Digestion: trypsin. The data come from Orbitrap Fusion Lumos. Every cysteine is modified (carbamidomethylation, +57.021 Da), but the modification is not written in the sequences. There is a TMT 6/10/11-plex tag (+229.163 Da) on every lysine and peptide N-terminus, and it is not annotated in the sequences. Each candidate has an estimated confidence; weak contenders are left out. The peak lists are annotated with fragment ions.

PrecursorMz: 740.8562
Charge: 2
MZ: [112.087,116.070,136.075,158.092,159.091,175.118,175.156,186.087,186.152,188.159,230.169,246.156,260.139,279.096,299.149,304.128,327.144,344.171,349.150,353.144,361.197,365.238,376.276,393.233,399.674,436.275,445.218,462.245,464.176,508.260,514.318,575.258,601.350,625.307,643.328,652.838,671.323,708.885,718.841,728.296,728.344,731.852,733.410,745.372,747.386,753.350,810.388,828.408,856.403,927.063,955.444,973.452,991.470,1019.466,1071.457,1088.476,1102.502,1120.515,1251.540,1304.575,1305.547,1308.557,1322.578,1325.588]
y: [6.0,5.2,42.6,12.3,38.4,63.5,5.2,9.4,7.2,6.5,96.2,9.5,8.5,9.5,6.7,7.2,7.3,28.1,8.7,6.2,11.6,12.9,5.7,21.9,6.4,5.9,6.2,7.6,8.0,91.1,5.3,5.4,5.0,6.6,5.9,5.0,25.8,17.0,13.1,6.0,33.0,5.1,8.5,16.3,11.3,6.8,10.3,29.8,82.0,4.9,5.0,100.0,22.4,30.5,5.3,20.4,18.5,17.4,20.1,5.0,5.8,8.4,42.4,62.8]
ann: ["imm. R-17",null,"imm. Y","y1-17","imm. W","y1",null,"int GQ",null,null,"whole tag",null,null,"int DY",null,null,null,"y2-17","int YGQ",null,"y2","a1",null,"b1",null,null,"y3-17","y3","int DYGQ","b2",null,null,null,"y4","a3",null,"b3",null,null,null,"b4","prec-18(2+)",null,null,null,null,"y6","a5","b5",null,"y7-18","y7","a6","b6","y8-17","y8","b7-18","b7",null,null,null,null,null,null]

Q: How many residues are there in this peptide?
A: Peptide length = 9 residues.

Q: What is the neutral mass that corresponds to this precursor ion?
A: Multiplying (m/z − 1.00728) by 2 gives a neutral mass of 1479.698 Da.

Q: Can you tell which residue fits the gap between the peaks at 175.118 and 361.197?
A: The gap comes to 186.079. The residue that fits is tryptophan (W), residue mass 186.079.

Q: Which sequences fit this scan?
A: YDYGQYTWR, 99%

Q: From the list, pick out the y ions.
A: y1, y2, y3, y4, y6, y7 and y8.